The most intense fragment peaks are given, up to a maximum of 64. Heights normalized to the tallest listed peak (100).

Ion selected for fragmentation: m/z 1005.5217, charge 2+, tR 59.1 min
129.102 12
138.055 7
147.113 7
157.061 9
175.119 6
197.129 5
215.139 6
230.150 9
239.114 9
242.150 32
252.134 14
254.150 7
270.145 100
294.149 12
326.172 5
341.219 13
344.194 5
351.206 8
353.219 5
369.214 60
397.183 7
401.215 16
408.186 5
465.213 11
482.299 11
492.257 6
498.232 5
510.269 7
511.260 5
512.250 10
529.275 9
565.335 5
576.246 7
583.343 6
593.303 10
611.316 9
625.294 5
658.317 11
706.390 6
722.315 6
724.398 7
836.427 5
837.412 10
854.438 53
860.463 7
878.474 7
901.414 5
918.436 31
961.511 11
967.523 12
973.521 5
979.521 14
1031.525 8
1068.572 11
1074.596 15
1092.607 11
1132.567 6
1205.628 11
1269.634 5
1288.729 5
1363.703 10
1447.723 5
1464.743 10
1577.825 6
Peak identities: {"147.11": "y1 +K", "294.15": "y2 +M[+15.9949]", "465.21": "y4 +GN", "722.32": "y6 +EQ", "918.44": "y8 +PV", "1031.53": "y9 +L", "1132.57": "y10 +T", "1269.63": "y11 +H", "157.06": "b2 +[+42.0106]-GG", "270.15": "b3 +I", "369.21": "b4 +V", "482.30": "b5 +L", "583.34": "b6 +T", "878.47": "b9 +GTH", "979.52": "b10 +T", "1092.61": "b11 +L", "1288.73": "b13 +PV", "129.10": "y1-H2O", "230.15": "y2-CH4SO", "344.19": "y3-CH4SO", "401.22": "y4-CH4SO", "529.28": "y5-CH4SO", "576.25": "y5-NH3", "658.32": "y6-CH4SO", "854.44": "y8-CH4SO", "901.41": "y8-NH3", "967.52": "y9-CH4SO", "1068.57": "y10-CH4SO", "1205.63": "y11-CH4SO", "1363.70": "y13-CH4SO", "1464.74": "y14-CH4SO", "1577.83": "y15-CH4SO", "252.13": "b3-H2O", "351.21": "b4-H2O", "565.34": "b6-H2O", "860.46": "b9-H2O", "961.51": "b10-H2O", "1074.60": "b11-H2O", "242.15": "a3", "341.22": "a4", "973.52": "parent-CH4SO²⁺", "197.13": "int(PV)", "215.14": "int(LT)", "239.11": "int(TH)", "326.17": "int(PVE)", "397.18": "int(TGTH)", "625.29": "int(PVEQGN)"}
Assignment: [+42.0106]-GGIVLTGTHTLPVEQGNM[+15.9949]K
Conf.: strong, 85%
Other contenders: other (very weak, 15%)
Mods: acetylation on the N-terminus and oxidation on M18 | Molecular formula: C86H144N24O29S | Calculated mass: 2009.0252 Da | Explained intensity: 85% | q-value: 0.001 | Neutral mass: 2009.029 Da | Residues whose order the peaks leave open: G1-G2, G7-T8, P12-V13, E14-Q15, G16-N17

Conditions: The digestion used trypsin. Recorded with HCD fragmentation (instrument: Q Exactive).